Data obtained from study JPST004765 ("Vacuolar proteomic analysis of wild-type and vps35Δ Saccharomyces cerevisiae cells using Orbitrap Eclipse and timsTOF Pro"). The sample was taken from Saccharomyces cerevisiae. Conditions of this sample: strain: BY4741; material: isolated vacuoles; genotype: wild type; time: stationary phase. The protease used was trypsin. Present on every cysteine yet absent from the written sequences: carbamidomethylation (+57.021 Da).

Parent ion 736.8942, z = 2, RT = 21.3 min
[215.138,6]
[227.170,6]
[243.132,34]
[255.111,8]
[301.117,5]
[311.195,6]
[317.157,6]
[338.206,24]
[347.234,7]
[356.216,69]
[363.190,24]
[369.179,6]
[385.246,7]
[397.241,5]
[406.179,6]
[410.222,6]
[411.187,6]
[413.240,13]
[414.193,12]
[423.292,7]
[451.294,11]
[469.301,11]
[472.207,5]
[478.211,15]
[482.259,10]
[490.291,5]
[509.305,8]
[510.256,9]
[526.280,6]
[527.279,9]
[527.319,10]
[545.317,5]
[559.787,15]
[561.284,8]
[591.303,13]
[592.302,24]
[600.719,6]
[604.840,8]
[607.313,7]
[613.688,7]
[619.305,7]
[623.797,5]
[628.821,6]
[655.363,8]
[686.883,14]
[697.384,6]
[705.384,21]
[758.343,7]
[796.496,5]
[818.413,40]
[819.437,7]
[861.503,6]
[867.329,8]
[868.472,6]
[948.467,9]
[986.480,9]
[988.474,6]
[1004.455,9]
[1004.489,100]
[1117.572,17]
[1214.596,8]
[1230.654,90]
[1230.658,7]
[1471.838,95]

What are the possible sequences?
1) EILLGENLLDDTK, 0.99

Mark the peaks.
y3 at 363.19; y4 at 478.21; y5 at 591.30; y7 at 818.41; y9 at 1004.49; y10 at 1117.57; y11 at 1230.66; b2 at 243.13; b3 at 356.22; b4 at 469.30; b6 at 655.36; y9-18 at 986.48; y11-17^2 at 607.31; b3-18 at 338.21; b4-18 at 451.29; a2 at 215.14; internal LLGE at 413.24

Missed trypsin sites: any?
There are none.

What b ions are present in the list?
b2, b3, b4 and b6.